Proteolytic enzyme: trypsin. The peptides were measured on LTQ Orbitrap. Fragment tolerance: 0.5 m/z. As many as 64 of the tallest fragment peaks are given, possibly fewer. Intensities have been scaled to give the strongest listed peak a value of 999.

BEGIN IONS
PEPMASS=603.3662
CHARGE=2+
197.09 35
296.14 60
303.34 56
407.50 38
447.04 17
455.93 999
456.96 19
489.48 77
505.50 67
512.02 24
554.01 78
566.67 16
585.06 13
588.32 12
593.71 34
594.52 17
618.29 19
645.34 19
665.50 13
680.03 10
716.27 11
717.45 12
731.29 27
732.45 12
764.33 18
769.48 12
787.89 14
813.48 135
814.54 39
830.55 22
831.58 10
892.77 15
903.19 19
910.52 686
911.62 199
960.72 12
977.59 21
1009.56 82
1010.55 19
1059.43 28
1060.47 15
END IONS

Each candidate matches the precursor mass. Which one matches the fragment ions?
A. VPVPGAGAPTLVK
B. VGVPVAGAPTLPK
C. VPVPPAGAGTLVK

Best fit: C
Series b and y, matched ions: 11 for A, 2 for B and 15 for C.

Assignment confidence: 99%
Fragment matches: y10^2+ (455.93), y10 (910.52), y10 isotope (911.62), y9 (813.48), y11 (1009.56), y12^2+ (554.01), y11^2+ (505.50), b3 (296.14), y9 isotope (814.54), y9^2+ (407.50), b2 (197.09), b12 (1059.43), b7 (618.29), y11 isotope (1010.55), b12 isotope (1060.47)